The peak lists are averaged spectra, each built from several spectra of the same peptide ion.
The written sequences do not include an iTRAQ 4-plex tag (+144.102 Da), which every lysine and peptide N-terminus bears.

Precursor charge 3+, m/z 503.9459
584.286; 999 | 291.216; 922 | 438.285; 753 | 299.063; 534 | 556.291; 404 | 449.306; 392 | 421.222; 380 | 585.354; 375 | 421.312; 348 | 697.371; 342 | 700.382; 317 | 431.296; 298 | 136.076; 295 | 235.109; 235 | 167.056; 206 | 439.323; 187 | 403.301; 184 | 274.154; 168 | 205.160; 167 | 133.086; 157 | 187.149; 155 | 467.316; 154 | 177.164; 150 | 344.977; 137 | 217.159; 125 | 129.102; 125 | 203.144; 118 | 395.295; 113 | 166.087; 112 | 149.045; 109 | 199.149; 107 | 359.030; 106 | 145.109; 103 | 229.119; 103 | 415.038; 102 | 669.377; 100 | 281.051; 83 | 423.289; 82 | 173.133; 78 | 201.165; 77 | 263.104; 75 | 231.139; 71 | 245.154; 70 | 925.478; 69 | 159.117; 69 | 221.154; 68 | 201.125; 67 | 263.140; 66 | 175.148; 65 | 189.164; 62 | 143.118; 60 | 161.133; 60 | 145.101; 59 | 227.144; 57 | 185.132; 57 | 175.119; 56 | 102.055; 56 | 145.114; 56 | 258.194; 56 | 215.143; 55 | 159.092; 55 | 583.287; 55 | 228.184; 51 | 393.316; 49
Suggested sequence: EFYIIDFFK
Reliability: 99%
Alternative assignments: nothing close
Mods: only the fixed ones | Theoretical neutral mass: 1508.8159 Da | Cleavages seen: 8 of 8 | Order taken from the database: none
Interpreted peaks:
584.286; 999 b3+ | 291.216; 922 y1+ | 438.285; 753 y2+ | 299.063; 534 unassigned | 556.291; 404 a3+ | 449.306; 392 unassigned | 421.222; 380 b2+ | 585.354; 375 y3+ | 421.312; 348 unassigned | 697.371; 342 b4+ | 700.382; 317 y4+ | 431.296; 298 unassigned | 136.076; 295 imm. Y | 235.109; 235 internal DF-CO | 167.056; 206 unassigned | 439.323; 187 unassigned | 403.301; 184 unassigned | 274.154; 168 b1+ | 205.160; 167 unassigned | 133.086; 157 unassigned | 187.149; 155 unassigned | 467.316; 154 unassigned | 177.164; 150 unassigned | 344.977; 137 unassigned | 217.159; 125 unassigned | 129.102; 125 unassigned | 203.144; 118 unassigned | 395.295; 113 unassigned | 166.087; 112 unassigned | 149.045; 109 unassigned | 199.149; 107 unassigned | 359.030; 106 unassigned | 145.109; 103 intact tag | 229.119; 103 internal ID | 415.038; 102 unassigned | 669.377; 100 a4+ | 281.051; 83 unassigned | 423.289; 82 unassigned | 173.133; 78 unassigned | 201.165; 77 unassigned | 263.104; 75 internal DF | 231.139; 71 unassigned | 245.154; 70 unassigned | 925.478; 69 b6+ | 159.117; 69 unassigned | 221.154; 68 unassigned | 201.125; 67 internal ID-CO | 263.140; 66 unassigned | 175.148; 65 unassigned | 189.164; 62 unassigned | 143.118; 60 unassigned | 161.133; 60 unassigned | 145.101; 59 unassigned | 227.144; 57 unassigned | 185.132; 57 unassigned | 175.119; 56 unassigned | 102.055; 56 imm. E | 145.114; 56 unassigned | 258.194; 56 unassigned | 215.143; 55 unassigned | 159.092; 55 unassigned | 583.287; 55 unassigned | 228.184; 51 unassigned | 393.316; 49 unassigned

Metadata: The sample under study is from Plasmodium falciparum. The method of fragmentation was HCD.